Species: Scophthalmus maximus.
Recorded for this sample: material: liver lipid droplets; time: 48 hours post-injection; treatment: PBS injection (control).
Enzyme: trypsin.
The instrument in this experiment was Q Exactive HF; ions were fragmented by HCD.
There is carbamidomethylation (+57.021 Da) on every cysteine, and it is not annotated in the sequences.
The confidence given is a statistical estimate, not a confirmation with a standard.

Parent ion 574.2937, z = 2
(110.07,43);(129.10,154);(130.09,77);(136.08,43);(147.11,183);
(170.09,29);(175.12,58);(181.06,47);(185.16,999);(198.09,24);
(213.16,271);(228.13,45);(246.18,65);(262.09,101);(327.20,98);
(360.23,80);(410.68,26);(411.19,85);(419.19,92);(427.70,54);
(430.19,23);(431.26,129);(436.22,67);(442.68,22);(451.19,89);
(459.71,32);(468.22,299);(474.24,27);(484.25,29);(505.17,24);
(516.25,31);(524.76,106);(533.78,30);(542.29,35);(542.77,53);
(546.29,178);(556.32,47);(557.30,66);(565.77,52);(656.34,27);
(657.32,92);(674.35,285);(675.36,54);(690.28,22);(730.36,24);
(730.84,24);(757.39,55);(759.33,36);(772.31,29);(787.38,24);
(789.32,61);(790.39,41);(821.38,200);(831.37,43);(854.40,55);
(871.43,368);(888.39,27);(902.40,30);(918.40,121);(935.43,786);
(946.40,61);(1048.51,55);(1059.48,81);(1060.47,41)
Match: VINM(ox)QDANVK
Estimated confidence: high, 99%
Modifications: oxidation on M4; Elemental formula: C47H82N14O17S; Calculated mass: 1146.5703 Da; Precursor mass error: +2.2 ppm; Intensity explained: 77%; Bond coverage: 9 of 9; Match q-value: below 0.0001
Peaks accounted for:
ion	m/z
y1+	147.11
y2+	246.18
y3+	360.23
y4+	431.26
y5+	546.29
y6+	674.35
y7+	821.38
y7++	411.19
y8+	935.43
y8++	468.22
y9+	1048.51
y9++	524.76
b2+	213.16
b3+	327.20
b4+	474.24
b8+	902.40
y1-H2O+	129.10
y1-NH3+	130.09
y6-NH3+	657.32
y7-CH4SO+	757.39
y8-CH4SO+	871.43
y8-NH3+	918.40
y8-CH4SO++	436.22
y8-NH3++	459.71
y9-NH3++	516.25
a2+	185.16
p-CH4SO++	542.29
int. IN	228.13
int. NM(ox)	262.09
int. NM(ox)QD	505.17